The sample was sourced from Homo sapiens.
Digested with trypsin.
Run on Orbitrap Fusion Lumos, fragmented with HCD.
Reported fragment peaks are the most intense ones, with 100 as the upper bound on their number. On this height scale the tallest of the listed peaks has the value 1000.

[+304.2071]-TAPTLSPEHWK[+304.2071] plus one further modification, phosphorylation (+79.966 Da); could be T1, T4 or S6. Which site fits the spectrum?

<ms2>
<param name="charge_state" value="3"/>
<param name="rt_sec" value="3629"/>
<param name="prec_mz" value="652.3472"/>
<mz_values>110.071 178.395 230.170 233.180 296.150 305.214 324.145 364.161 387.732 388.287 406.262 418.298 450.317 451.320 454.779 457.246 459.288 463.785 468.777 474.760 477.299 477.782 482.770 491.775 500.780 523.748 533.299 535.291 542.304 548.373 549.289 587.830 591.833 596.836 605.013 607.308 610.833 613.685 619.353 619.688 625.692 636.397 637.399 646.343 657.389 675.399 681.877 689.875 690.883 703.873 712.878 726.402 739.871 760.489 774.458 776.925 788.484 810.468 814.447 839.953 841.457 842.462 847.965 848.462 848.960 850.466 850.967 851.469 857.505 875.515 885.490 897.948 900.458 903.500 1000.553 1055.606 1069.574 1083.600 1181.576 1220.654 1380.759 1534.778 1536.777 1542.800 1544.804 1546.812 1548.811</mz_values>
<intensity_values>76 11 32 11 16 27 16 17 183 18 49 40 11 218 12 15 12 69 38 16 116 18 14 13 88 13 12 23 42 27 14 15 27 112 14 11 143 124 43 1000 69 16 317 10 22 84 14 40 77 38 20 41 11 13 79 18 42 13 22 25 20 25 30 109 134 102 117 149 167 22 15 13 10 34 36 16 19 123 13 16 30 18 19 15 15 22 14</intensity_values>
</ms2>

[+304.2071]-TAPTLS[+79.9663]PEHWK[+304.2071], with S6 as the site. b4 at 675.399 and b5 at 788.484 can be matched with the modification on S6, but not with it on T4. Evidence: b1 at 406.262, b2 at 477.299 and b4 at 675.399. Fits S6. Does not fit T1.

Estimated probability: 99%
Interpreted peaks: 110.071 is immonium H; 296.150 is internal HW-28; 305.214 is whole tag; 324.145 is internal HW; 364.161 is internal PEH; 387.732 is y3^2; 406.262 is b1; 451.320 is y1; 459.288 is b2-18; 477.299 is b2; 491.775 is y5-18^2; 500.780 is y5^2; 535.291 is y6-98^2; 591.833 is y7-98^2; 610.833 is b9-98^2; 619.688 is precursor-98^3; 637.399 is y2; 646.343 is precursor-18^3; 657.389 is b4-18; 675.399 is b4; 690.883 is y9-98^2; 703.873 is b10-98^2; 726.402 is y10-98^2; 739.871 is y9^2; 760.489 is a5; 774.458 is y3; 788.484 is b5; 857.505 is b6-98; 885.490 is y4-18; 903.500 is y4; 1000.553 is y5; 1069.574 is y6-98; 1083.600 is b8-98; 1181.576 is b8; 1220.654 is b9-98; 1380.759 is y9-98